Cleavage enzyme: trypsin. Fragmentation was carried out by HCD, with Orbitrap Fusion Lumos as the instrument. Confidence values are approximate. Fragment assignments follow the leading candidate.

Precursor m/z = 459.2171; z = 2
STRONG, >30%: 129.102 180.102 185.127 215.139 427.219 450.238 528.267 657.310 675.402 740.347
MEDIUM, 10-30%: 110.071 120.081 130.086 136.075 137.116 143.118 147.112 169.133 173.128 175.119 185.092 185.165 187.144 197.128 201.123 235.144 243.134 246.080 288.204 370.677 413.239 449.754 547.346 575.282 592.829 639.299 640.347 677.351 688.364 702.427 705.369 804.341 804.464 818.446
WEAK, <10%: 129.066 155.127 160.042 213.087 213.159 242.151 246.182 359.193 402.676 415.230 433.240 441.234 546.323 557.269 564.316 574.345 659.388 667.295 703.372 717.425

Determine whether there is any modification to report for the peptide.
Yes, record oxidation on M2 and a heavy SILAC label on R7.

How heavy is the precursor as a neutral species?
916.420 Da, where the mass equals 2 times (m/z − 1.00728).

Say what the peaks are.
{"185.127": "y1 +R[+10.0083]", "413.239": "y3 +LD", "528.267": "y4 +D", "657.310": "y5 +E", "804.341": "y6 +M[+15.9949]", "402.676": "y6^2+", "639.299": "y5-H2O", "740.347": "y6-CH4SO", "370.677": "y6-CH4SO^2+", "197.128": "b2-CH4SO", "427.219": "prec-CH4SO^2+"}

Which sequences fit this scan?
LM[+15.9949]EDLDR[+10.0083]
Match confidence: confident

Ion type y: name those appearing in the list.
y1, y3, y4, y5 and y6.